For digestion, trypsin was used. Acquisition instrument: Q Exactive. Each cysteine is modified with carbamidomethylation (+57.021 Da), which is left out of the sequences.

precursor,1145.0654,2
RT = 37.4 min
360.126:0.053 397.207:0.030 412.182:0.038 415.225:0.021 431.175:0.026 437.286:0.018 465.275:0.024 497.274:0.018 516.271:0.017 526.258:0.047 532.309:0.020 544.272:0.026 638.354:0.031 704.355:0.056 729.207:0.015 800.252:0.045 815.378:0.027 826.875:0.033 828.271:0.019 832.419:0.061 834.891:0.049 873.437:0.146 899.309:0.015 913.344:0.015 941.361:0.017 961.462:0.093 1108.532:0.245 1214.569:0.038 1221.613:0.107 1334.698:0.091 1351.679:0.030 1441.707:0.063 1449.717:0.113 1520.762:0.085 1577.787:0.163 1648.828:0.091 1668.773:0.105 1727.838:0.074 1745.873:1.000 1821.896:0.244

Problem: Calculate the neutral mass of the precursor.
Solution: From (m/z − 1.00728) × 2 we get 2288.116 Da.

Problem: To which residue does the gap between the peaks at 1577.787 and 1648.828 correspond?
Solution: Observed 71.041, residue mass 71.037, matched to alanine (A).

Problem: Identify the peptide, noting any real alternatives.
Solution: ALTEEPAGADLIFEQGDNITGK
Confidence in the match: very high

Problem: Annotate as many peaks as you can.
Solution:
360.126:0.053[n/a] 397.207:0.030[b4-H2O] 412.182:0.038[PAGAD internal] 415.225:0.021[b4] 431.175:0.026[n/a] 437.286:0.018[n/a] 465.275:0.024[n/a] 497.274:0.018[n/a] 516.271:0.017[n/a] 526.258:0.047[b5-H2O] 532.309:0.020[y5] 544.272:0.026[n/a] 638.354:0.031[n/a] 704.355:0.056[y7] 729.207:0.015[n/a] 800.252:0.045[n/a] 815.378:0.027[n/a] 826.875:0.033[n/a] 828.271:0.019[n/a] 832.419:0.061[y8] 834.891:0.049[n/a] 873.437:0.146[y17^2+] 899.309:0.015[n/a] 913.344:0.015[n/a] 941.361:0.017[n/a] 961.462:0.093[y9] 1108.532:0.245[y10] 1214.569:0.038[n/a] 1221.613:0.107[y11] 1334.698:0.091[y12] 1351.679:0.030[n/a] 1441.707:0.063[n/a] 1449.717:0.113[y13] 1520.762:0.085[y14] 1577.787:0.163[y15] 1648.828:0.091[y16] 1668.773:0.105[n/a] 1727.838:0.074[n/a] 1745.873:1.000[y17] 1821.896:0.244[n/a]

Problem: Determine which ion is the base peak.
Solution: That peak, m/z 1745.873, is y17: the last 17 residues (PAGADLIFEQGDNITGK), charge 1+.